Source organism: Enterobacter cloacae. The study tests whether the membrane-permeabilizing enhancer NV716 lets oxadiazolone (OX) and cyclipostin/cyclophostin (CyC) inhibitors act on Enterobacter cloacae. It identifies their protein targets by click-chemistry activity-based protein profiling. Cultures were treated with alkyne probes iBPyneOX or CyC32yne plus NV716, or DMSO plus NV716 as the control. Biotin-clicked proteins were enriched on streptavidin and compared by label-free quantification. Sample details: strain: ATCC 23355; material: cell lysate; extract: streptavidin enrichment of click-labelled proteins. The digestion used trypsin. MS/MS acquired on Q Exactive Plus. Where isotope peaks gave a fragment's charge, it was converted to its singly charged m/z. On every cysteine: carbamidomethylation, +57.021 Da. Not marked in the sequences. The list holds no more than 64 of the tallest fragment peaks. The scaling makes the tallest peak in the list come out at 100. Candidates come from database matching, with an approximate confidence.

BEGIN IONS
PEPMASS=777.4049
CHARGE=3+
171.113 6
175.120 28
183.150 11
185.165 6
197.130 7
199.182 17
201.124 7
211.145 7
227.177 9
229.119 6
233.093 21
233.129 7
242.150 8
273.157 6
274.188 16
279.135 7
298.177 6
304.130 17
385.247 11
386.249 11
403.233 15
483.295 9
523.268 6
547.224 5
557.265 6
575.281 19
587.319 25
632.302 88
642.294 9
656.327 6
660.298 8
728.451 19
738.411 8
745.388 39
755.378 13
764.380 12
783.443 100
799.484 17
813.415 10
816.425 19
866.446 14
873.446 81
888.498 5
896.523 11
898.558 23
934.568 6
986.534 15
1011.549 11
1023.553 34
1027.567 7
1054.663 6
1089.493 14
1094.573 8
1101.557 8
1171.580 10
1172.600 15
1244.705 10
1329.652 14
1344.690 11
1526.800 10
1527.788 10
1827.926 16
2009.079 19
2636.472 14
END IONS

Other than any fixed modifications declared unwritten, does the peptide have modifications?
Negative.

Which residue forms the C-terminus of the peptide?
R, that is, arginine.

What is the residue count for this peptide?
The peptide has 24 residues.

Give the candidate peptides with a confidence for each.
YSAPISGKPSAVADLGALGGDLDR - confident, 99%

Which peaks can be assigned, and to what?
- AV internal, 171.113
- y1, 175.120
- PI-CO internal, 183.150
- IS internal, 201.124
- PI internal, 211.145
- DL internal, 229.119
- b2-H2O, 233.093
- AVA internal, 242.150
- SGK internal, 273.157
- y5-H2O++, 279.135
- PIS internal, 298.177
- b3-H2O, 304.130
- y3, 403.233
- PISGK internal, 483.295
- y5-H2O, 557.265
- y5, 575.281
- y6, 632.302
- y7, 745.388
- y16-NH3++, 755.378
- y8, 816.425
- y9, 873.446
- y10, 986.534
- y11, 1101.557
- y12, 1172.600
- b14, 1344.690
- y16, 1526.800
- y21, 2009.079

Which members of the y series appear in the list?
y1, y3, y5, y6, y7, y8, y9, y10, y11, y12, y16 and y21.